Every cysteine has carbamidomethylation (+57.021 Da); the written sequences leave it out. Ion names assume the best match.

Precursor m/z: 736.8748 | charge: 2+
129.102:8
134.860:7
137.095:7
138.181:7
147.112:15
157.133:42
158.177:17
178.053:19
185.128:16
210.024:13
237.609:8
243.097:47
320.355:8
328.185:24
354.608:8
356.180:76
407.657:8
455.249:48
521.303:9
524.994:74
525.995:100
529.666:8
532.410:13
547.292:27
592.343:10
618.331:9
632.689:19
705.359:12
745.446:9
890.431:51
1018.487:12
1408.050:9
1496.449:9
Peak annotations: y1 147.112 | y5 547.292 | y6 618.331 | y7 705.359 | y9 890.431 | y10 1018.487 | b2 243.097 | b3 356.180 | b4 455.249 | y1-H2O 129.102 | a3 328.185
Peptide matches:
1. [Acetyl]-AELVQGQSAPVGM[Oxidation]K	confident, 99%
Modifications: acetylation on the N-terminus and oxidation on M13 | Intensity explained: 44% | Bonds covered: 8 of 13 | Order not shown by the fragments: A1-E2, G6-Q7, P10-M13

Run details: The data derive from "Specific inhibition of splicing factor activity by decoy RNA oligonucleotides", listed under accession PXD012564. Derived from Homo sapiens. For digestion, trypsin was used. Which instrument? Q Exactive. Multiply charged fragments may be listed at their singly charged m/z, since the data were charge-deconvoluted.